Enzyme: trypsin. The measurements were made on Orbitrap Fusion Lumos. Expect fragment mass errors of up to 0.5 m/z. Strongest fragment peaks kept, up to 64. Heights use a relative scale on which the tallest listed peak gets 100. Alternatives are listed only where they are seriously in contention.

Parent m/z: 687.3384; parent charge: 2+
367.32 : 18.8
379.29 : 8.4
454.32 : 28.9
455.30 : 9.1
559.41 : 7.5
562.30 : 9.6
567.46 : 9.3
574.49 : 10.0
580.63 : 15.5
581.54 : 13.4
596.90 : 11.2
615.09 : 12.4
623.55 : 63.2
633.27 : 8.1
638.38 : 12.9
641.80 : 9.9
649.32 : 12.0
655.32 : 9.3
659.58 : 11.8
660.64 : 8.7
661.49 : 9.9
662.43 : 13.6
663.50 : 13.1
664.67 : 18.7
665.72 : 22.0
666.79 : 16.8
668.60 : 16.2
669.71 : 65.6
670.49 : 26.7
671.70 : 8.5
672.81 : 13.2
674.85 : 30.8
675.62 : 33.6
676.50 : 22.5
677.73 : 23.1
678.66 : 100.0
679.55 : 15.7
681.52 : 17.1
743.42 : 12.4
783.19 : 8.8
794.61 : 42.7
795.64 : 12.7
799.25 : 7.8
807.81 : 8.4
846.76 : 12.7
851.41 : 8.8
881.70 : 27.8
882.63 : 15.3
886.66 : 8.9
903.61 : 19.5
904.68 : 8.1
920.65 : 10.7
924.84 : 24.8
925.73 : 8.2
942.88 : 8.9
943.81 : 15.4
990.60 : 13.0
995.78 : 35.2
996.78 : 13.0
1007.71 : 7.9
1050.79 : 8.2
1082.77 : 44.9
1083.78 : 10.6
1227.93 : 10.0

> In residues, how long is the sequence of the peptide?
Residues: 13.

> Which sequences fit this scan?
GAYSNSLNLSGYK
Confidence: confident, 99%

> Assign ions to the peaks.
367.32 y3, 379.29 b4, 454.32 y4, 455.30 y4+i, 562.30 b6-H2O, 567.46 y5, 623.55 y11(2+), 675.62 b7-H2O, 678.66 precursor-H2O(2+), 681.52 y6, 794.61 y7, 795.64 y7+i, 881.70 y8, 882.63 y8+i, 903.61 b9-NH3, 904.68 b9-NH3+i, 920.65 b9, 990.60 b10-NH3, 995.78 y9, 996.78 y9+i, 1007.71 b10, 1082.77 y10, 1083.78 y10+i

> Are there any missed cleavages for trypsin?
There are none.